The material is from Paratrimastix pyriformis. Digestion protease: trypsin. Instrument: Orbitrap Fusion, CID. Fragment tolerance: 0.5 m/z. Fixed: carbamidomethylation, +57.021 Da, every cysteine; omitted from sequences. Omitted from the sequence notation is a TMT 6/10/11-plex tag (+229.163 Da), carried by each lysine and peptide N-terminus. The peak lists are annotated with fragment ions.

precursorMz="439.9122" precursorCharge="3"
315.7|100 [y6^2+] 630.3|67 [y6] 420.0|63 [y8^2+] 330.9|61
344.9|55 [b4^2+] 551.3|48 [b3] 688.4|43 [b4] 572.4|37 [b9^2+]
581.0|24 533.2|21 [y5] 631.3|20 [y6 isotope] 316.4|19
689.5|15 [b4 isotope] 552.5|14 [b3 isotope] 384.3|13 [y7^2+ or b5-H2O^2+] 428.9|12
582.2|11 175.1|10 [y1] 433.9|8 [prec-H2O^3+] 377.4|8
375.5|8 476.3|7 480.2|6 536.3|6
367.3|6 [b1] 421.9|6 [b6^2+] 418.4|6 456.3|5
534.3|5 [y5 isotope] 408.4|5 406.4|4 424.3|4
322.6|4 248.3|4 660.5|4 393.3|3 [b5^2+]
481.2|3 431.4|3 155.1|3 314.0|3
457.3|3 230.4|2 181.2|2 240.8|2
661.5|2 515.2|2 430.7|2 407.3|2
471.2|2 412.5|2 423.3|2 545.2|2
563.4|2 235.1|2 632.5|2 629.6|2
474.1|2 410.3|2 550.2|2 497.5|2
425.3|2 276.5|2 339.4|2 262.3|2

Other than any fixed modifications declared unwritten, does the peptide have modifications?
None.

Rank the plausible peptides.
HLAHPGVSDR
Confidence: almost certain

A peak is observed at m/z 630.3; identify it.
The identity of the m/z 630.3 peak is y6: the last 6 residues (PGVSDR), charge 1+.

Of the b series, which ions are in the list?
b1, b3, b4, b5, b6 and b9.

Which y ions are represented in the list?
y1, y5, y6 and y8.